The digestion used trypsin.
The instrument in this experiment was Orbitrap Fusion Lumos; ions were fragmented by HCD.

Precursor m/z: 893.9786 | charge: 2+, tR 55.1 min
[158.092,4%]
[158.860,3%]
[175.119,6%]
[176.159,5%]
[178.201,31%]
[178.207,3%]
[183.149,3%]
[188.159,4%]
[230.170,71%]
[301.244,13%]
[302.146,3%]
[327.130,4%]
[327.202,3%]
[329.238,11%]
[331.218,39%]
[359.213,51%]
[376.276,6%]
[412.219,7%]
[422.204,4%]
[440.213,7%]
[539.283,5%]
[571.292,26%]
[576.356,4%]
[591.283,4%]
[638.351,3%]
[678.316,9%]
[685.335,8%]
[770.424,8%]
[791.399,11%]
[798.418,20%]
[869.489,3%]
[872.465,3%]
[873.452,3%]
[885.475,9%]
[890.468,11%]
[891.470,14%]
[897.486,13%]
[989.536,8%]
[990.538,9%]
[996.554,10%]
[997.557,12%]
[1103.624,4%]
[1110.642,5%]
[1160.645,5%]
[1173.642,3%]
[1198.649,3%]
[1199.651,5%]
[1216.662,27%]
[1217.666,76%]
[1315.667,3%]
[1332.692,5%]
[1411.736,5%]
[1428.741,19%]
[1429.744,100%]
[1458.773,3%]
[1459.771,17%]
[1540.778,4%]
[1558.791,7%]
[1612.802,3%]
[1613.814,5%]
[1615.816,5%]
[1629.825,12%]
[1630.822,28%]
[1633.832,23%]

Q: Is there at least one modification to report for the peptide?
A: Yes. Present: a TMT 6/10/11-plex tag on the N-terminus.

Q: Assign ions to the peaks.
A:
  175.119 y1 +R
  591.283 y7
  678.316 y8 +S
  791.399 y9 +L
  890.468 y10 +V
  989.536 y11 +V
  1216.662 y14 +GGL
  1428.741 y16 +PD
  359.213 b1 +[+229.1629]-E
  571.292 b3 +PD
  685.335 b5 +GG
  798.418 b6 +L
  897.486 b7 +V
  996.554 b8 +V
  158.092 y1-NH3
  302.146 y3-NH3
  872.465 y10-H2O
  1198.649 y14-H2O
  331.218 a1
  770.424 a6
  869.489 a7
  327.130 int. PDGG
  327.202 int. GGLV
  440.213 int. PDGGL
  539.283 int. PDGGLV
  230.170 whole tag
  990.538 y11 13C
  997.557 b8 13C

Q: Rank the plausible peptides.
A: [+229.1629]-EPDGGLVVLSGGGTSGR 0.99